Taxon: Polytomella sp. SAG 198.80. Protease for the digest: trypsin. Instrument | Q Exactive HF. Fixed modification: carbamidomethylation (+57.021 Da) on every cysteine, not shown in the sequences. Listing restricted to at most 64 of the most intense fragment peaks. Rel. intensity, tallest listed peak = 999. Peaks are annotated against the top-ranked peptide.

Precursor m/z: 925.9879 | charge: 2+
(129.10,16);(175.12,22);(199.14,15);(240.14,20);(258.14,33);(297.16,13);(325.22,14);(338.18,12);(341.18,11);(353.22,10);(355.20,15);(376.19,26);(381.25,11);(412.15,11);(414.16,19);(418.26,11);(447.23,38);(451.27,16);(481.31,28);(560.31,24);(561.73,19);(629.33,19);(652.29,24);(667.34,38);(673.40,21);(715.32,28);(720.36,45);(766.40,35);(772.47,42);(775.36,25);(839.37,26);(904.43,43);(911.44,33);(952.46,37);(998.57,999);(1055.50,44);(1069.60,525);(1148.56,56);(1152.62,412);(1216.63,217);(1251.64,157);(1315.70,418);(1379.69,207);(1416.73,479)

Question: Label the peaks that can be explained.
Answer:
175.12 → y1 +R
376.19 → y4 +GSG
447.23 → y5 +A
560.31 → y6 +L
673.40 → y7 +L
772.47 → y8 +V
998.57 → y10 +PE
1069.60 → y11 +A
1216.63 → y12 +M[Oxidation]
1379.69 → y13 +Y
258.14 → b3 +VGT
1315.70 → y13-CH4SO
240.14 → b3-H2O
353.22 → b4-H2O
129.10 → a2
412.15 → internal TYM[Oxidation]

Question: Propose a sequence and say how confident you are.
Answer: VGTITYM[Oxidation]APEVLLAGSGR
Confidence: firm